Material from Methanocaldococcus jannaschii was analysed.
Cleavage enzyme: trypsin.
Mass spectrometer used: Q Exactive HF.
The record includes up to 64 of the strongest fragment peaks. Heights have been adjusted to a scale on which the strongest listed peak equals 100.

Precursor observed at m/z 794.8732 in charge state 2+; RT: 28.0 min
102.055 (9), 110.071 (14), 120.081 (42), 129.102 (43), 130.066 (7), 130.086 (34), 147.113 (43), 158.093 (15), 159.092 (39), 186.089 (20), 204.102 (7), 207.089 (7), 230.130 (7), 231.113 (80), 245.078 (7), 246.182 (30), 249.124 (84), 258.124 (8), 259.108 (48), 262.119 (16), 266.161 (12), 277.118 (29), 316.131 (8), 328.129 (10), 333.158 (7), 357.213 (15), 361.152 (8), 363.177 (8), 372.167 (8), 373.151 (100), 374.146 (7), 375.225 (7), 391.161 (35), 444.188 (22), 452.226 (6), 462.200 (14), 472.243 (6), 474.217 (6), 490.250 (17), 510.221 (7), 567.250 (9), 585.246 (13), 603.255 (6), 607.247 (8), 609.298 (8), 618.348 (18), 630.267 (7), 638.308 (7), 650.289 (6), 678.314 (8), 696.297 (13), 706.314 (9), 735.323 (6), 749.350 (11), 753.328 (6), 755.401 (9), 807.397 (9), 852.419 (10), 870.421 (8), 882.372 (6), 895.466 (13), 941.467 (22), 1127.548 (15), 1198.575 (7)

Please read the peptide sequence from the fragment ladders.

Converting the precursor at m/z 794.8732 (2+) to neutral mass gives 1587.732 Da.

y ladder, read from the C-terminal end, beginning with water plus a proton (19.018):
y1 147.113: +128.095 = K
y2 246.182: +99.069 = V
y3 375.225: +129.043 = E
y4 490.250: +115.025 = D
y5 618.348: +128.098 = K
y6 755.401: +137.053 = H
y7 870.421: +115.020 = a gap consistent with D
y8 941.467: +71.046 = A
y9 1127.548: +186.081 = W
y10 1198.575: +71.027 = A
MH+ minus the last y ion: 390.16 = a gap, left open

b series, read from the N-terminus, beginning at a proton (1.007):
b2 277.118: +276.111 = possibly E + F (order not shown)
b3 391.161: +114.043 = N
b4 462.200: +71.039 = A

Combined: [gap 276.111]NAWA[gap 115.020]HKDEVK. These steps give only the mass of each gap.

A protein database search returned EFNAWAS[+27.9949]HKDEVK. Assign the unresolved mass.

- EF: calculated 276.111, observed 276.111
- S[+27.9949]: calculated 115.027, observed 115.020
Its calculated mass is 1587.732 Da, and the precursor gives 1587.732.

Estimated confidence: 0.90
Fragment annotation: 102.06 a1 | 110.07 imm. H | 120.08 imm. F | 129.10 y1-18 | 130.09 y1-17 | 147.11 y1 | 158.09 internal NA-28 | 159.09 imm. W | 186.09 internal NA | 230.13 internal AW-28 | 245.08 internal DE | 246.18 y2 | 249.12 a2 | 258.12 internal AW | 259.11 b2-18 | 262.12 internal FN | 266.16 internal HK | 277.12 b2 | 333.16 internal FNA | 357.21 y3-18 | 372.17 internal NAW | 373.15 b3-18 | 375.23 y3 | 391.16 b3 | 444.19 b4-18 | 452.23 internal AS[+27.9949]HK | 462.20 b4 | 472.24 y4-18 | 490.25 y4 | 618.35 y5 | 630.27 b5-18 | 755.40 y6 | 852.42 y7-18 | 870.42 y7 | 941.47 y8 | 1127.55 y9 | 1198.58 y10